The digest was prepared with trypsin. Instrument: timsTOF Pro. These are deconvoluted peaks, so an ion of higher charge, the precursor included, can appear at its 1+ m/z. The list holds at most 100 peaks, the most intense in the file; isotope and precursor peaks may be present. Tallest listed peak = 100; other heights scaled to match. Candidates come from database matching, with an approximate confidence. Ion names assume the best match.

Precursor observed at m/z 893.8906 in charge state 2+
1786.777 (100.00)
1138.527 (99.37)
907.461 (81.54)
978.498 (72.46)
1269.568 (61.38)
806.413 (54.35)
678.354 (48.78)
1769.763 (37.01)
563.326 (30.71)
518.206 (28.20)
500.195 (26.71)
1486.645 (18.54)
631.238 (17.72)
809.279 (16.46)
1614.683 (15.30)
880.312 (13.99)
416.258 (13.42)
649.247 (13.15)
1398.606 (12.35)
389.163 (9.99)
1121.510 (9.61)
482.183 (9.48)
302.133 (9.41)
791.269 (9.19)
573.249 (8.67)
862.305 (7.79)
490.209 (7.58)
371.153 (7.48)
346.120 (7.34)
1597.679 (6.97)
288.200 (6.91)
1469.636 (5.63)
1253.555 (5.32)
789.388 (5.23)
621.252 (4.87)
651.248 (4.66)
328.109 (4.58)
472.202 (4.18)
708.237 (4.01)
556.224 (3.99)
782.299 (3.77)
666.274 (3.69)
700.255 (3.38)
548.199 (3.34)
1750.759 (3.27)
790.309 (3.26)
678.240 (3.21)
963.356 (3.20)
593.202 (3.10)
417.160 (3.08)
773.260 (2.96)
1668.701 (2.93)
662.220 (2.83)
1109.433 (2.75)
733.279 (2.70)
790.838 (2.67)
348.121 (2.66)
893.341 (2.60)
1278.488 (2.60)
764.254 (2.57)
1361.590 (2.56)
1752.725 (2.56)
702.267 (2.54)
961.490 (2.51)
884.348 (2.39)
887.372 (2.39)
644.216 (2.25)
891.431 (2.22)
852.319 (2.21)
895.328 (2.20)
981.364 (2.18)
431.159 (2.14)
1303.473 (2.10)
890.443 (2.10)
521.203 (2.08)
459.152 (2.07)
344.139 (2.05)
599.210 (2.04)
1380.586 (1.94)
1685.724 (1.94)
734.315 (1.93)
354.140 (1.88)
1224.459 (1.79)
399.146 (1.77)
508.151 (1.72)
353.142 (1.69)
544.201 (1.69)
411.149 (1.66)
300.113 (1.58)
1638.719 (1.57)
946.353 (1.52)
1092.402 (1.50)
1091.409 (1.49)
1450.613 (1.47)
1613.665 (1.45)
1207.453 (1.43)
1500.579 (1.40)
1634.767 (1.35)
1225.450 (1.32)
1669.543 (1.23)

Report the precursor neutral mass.
In daltons, 1785.767, from (m/z − 1.00728) × 2.

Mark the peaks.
{"288.200": "y(2)", "302.133": "b(3)", "348.121": "internal SEM", "371.153": "b(4)-H2O", "389.163": "b(4)", "416.258": "y(3)", "417.160": "internal AESE", "490.209": "a(5)", "500.195": "b(5)-H2O", "508.151": "internal SEMC[+57.0215]", "518.206": "b(5)", "563.326": "y(4)", "621.252": "a(6)", "631.238": "b(6)-H2O", "649.247": "b(6)", "678.354": "y(5)", "734.315": "y(12)-H2O²⁺", "789.388": "y(6)-NH3", "791.269": "b(7)-H2O", "806.413": "y(6)", "809.279": "b(7)", "852.319": "a(8)", "862.305": "b(8)-H2O", "880.312": "b(8)", "890.443": "y(7)-NH3", "907.461": "y(7)", "963.356": "b(9)-H2O", "978.498": "y(8)", "981.364": "b(9)", "1091.409": "b(10)-H2O", "1092.402": "b(10)-NH3", "1109.433": "b(10)", "1121.510": "y(9)-NH3", "1138.527": "y(9)", "1224.459": "b(11)", "1269.568": "y(10)", "1380.586": "y(11)-H2O", "1398.606": "y(11)", "1614.683": "y(13)", "1668.701": "y(14)-NH3", "1685.724": "y(14)", "1786.777": "parent"}

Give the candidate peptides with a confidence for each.
TAESEMC[+57.0215]ATQDFQLR
Match probability: 0.99

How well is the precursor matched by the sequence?
theoretical_mz=893.8904; error=+0.3 ppm.